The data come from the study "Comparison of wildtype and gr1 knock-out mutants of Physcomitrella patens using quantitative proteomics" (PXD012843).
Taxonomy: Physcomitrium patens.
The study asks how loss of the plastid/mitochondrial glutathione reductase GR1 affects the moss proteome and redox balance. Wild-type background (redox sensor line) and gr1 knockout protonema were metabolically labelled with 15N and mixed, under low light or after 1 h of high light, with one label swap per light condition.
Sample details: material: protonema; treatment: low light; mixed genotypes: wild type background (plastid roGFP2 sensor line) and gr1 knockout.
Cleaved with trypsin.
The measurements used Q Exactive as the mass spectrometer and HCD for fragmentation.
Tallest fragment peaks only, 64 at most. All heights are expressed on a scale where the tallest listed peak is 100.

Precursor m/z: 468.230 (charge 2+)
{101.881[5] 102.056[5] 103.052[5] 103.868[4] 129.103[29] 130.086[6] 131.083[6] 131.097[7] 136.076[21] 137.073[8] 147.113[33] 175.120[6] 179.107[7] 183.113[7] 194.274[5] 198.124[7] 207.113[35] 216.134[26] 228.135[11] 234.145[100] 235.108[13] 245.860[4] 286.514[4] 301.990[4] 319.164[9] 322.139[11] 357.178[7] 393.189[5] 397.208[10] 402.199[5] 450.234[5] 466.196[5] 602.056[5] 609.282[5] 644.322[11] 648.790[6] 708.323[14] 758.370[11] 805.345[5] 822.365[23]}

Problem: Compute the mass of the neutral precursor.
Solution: 934.445 Da, obtained as 2 × (m/z − 1.00728).

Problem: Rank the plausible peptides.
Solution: INELM[+15.9949]GDK 99%

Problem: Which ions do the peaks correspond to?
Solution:
| m/z | ion |
|---|---|
| 102.056 | immonium E |
| 129.103 | y1-H2O |
| 130.086 | y1-NH3 |
| 147.113 | y1 |
| 228.135 | b2 |
| 319.164 | y3 |
| 357.178 | b3 |
| 402.199 | y4-CH4SO |
| 466.196 | y4 |
| 644.322 | y6-CH4SO |
| 708.323 | y6 |
| 758.370 | y7-CH4SO |
| 805.345 | y7-NH3 |
| 822.365 | y7 |

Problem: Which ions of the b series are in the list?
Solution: b2 and b3.

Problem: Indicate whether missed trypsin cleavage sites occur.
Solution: None were missed.

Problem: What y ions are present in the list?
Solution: y1, y3, y4, y6 and y7.